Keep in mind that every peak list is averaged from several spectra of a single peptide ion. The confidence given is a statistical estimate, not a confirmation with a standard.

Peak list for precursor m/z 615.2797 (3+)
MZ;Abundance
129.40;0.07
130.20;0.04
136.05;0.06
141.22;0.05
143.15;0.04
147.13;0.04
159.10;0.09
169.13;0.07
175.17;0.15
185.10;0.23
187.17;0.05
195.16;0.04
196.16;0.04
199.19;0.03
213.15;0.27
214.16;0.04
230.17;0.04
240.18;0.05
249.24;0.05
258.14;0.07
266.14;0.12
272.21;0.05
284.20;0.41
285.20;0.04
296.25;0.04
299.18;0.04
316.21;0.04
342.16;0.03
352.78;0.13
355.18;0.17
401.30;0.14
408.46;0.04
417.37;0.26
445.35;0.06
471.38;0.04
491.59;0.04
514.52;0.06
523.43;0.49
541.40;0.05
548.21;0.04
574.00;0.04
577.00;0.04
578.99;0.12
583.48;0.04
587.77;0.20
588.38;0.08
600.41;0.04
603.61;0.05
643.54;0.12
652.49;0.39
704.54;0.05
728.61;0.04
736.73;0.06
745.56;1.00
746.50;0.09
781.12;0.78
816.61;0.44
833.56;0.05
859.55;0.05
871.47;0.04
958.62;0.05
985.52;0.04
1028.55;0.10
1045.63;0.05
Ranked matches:
1. DPAAWEEPDEFRPER	almost certain
Modifications: none; Share of listed intensity explained: 75%; Bond coverage: 10 of 14; Residues whose order the peaks leave open: D1-P2, P8-D9, F11-R12, P13-E14
Peaks accounted for: 175.17 is y1 | 401.30 is y3 | 704.54 is y5 | 352.78 is y5^2+ | 833.56 is y6 | 417.37 is y6^2+ | 1045.63 is y8 | 523.43 is y8^2+ | 587.77 is y9^2+ | 652.49 is y10^2+ | 745.56 is y11^2+ | 781.12 is y12^2+ | 816.61 is y13^2+ | 213.15 is b2 | 284.20 is b3 | 355.18 is b4 | 541.40 is b5 | 1028.55 is y8-NH3 | 578.99 is y9-H2O^2+ | 643.54 is y10-H2O^2+ | 195.16 is b2-H2O | 266.14 is b3-H2O | 185.10 is a2 | 159.10 is immonium W

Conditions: The sample was obtained from Zea mays. The spectra were recorded with HCD fragmentation. Fragment masses are of low resolution, good to about 0.5 m/z.